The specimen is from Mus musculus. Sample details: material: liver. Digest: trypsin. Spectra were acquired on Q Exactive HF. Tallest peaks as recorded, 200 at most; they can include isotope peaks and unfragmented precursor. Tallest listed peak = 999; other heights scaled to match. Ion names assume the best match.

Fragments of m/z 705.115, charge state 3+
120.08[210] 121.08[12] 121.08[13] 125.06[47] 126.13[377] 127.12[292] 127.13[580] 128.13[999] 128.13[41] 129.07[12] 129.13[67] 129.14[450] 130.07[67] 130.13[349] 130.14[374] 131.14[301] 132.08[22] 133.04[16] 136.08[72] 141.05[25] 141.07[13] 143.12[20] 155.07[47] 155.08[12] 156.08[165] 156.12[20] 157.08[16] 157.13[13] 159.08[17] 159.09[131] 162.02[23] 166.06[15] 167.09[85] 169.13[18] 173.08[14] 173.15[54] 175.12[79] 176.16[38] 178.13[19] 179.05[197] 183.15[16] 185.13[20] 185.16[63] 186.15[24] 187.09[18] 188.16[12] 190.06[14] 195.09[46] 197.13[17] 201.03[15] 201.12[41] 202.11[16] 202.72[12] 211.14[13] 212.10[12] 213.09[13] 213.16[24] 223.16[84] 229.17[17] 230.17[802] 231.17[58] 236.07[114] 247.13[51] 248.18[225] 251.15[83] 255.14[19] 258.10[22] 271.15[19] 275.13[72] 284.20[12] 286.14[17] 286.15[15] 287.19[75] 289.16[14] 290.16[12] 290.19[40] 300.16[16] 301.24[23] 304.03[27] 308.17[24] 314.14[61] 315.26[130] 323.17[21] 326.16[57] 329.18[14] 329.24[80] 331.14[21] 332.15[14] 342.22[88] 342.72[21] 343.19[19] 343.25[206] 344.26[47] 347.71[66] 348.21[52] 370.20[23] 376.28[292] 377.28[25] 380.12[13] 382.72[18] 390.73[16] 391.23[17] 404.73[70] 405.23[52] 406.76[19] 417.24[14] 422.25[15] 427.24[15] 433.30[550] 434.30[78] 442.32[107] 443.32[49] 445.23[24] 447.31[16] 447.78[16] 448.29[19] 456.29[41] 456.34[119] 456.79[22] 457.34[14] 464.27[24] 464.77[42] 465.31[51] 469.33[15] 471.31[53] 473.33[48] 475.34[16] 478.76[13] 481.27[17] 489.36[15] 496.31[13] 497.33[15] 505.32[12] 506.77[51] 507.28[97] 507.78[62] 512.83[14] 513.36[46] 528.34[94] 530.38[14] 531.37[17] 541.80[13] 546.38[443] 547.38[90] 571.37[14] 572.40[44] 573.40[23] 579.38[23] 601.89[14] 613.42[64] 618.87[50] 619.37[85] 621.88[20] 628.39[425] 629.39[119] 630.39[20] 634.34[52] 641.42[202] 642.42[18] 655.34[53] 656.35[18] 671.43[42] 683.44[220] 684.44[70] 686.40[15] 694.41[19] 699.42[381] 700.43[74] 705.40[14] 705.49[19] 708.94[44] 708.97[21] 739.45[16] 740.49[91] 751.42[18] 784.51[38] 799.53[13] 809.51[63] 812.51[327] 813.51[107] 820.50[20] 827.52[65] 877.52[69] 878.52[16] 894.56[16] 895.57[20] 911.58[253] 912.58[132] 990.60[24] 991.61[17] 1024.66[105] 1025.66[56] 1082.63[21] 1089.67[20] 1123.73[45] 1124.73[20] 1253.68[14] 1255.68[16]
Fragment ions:
- reporter, 126.13
- reporter, 127.12
- reporter, 127.13
- reporter, 128.13
- reporter, 128.13
- reporter, 129.13
- reporter, 129.14
- reporter, 130.13
- reporter, 130.14
- reporter, 131.14
- internal-AI-CO, 157.13
- internal-GH-CO, 167.09
- internal-AI, 185.13
- internal-IV-CO, 185.16
- internal-GH, 195.09
- internal-IV, 213.16
- internal-HL-CO, 223.16
- intact tag, 230.17
- intact tag 13C, 231.17
- internal-HH-CO, 247.13
- internal-HL, 251.15
- internal-HH, 275.13
- internal-AIV, 284.20
- internal-LGN(deam), 286.14
- internal-N(deam)AI, 300.16
- internal-LGH, 308.17
- a1, 315.26
- internal-GHH, 332.15
- y4++, 342.22
- y4++ 13C, 342.72
- b1, 343.25
- b1 13C, 344.26
- y1, 376.28
- y1 13C, 377.28
- y2, 433.30
- y2 13C, 434.30
- internal-LGHH, 445.23
- b2, 456.34
- b2 13C, 457.34
- b3, 513.36
- y3, 546.38
- y3 13C, 547.38
- y9++, 601.89
- b4, 628.39
- b4 13C, 629.39
- b4 13C2, 630.39
- a5, 671.43
- y4, 683.44
- y4 13C, 684.44
- b5, 699.42
- b5 13C, 700.43
- a6, 784.51
- b6, 812.51
- b6 13C, 813.51
- y5, 820.50
- y6, 877.52
- y6 13C, 878.52
- b7, 911.58
- b7 13C, 912.58
- y7, 990.60
- y7 13C, 991.61
- b8, 1024.66
- b8 13C, 1025.66
- y8, 1089.67
- b9, 1123.73
- b9 13C, 1124.73
Best match: (tmt)-LLGN(deam)AIVIVLGHHLGK(tmt)
Conf.: 0.99
Molecular formula: C93[13C]8H171N23[15N]2O23 | Monoisotopic mass: 2112.3189 Da | Explained intensity: 67% | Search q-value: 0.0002